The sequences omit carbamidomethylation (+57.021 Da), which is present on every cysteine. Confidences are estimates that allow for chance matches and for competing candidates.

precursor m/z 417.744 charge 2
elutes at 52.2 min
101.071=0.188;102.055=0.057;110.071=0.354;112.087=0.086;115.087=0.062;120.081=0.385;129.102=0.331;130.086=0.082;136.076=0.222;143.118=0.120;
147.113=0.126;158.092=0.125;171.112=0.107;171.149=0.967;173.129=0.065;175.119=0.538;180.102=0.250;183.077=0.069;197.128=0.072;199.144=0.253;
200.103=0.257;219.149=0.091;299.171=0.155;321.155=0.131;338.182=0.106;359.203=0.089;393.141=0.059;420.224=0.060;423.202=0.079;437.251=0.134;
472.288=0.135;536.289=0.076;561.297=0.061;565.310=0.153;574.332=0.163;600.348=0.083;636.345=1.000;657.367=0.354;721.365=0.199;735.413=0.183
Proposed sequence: VVAQVYR [0.99]
Modifications: none
Formula: C38H63N11O10
Monoisotopic mass: 833.4759 Da
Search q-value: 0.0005
Source protein: TonB-dependent vitamin B12 receptor (L490_4280, A0ABR4RIZ5)
Location: 228-234
Taxon: Bordetella bronchiseptica
Measured neutral mass: 833.473 Da
Order not fixed by the main ion series: none
Labelled peaks:
imm. Q	101.071
imm. R-NH3	112.087
imm. Y	136.076
internal VA-CO	143.118
y1-NH3+	158.092
internal VA	171.112
a2+	171.149
y1+	175.119
b2+	199.144
internal AQ	200.103
internal VAQ	299.171
y2-NH3+	321.155
y2+	338.182
y3-NH3+	420.224
y3+	437.251
y4+	565.310
y5+	636.345
y6+	735.413

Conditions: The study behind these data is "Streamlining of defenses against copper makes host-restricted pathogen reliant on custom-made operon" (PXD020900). Organism: Bordetella bronchiseptica. Sample details: material: cells; medium: Stainer-Scholte medium. Cleaved with trypsin. Spectra were acquired on Q Exactive.